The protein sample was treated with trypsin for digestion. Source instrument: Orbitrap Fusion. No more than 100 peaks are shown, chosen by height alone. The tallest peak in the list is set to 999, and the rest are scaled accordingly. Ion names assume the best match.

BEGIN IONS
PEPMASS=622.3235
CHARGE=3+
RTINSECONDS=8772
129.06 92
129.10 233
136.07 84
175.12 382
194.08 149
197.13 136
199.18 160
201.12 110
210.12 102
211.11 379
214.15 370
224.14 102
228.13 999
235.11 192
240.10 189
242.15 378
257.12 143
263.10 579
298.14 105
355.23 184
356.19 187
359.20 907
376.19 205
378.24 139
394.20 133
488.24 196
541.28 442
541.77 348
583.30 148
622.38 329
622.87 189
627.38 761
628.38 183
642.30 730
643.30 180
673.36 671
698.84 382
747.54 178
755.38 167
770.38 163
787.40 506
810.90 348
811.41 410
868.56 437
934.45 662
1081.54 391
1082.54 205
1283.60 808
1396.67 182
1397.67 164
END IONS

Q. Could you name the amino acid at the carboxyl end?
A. The residue is arginine (R).

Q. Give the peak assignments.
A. y1 at 175.12, internal LS at 201.12, b2-H2O at 210.12, b2-NH3 at 211.11, internal QL-CO at 214.15, b2 at 228.13, internal DF-CO at 235.11, internal QL at 242.15, internal QQ at 257.12, internal DF at 263.10, internal QLL at 355.23, b3 at 356.19, y3 at 359.20, y7++ at 394.20, y4 at 488.24, y9++ at 541.28, y11++ at 642.30, y6 at 673.36, y12++ at 698.84, y13++ at 755.38, y7-NH3 at 770.38, y7 at 787.40, y14-NH3++ at 810.90, y14-NH3++ isotope at 811.41, y9 at 1081.54, y9 isotope at 1082.54, y11 at 1283.60, y12 at 1396.67, y12 isotope at 1397.67

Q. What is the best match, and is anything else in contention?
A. VQQLLSDFFNGKEPSR, 99%

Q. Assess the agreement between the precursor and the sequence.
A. The calculated m/z is 622.3232, so the error is +0.4 ppm.

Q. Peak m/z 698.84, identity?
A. The peak at m/z 698.84 is the ion y12++, which here means the last 12 residues (LSDFFNGKEPSR), charge 2+.

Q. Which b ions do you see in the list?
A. b2 and b3.

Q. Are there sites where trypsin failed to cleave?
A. The peptide has 1, after K12.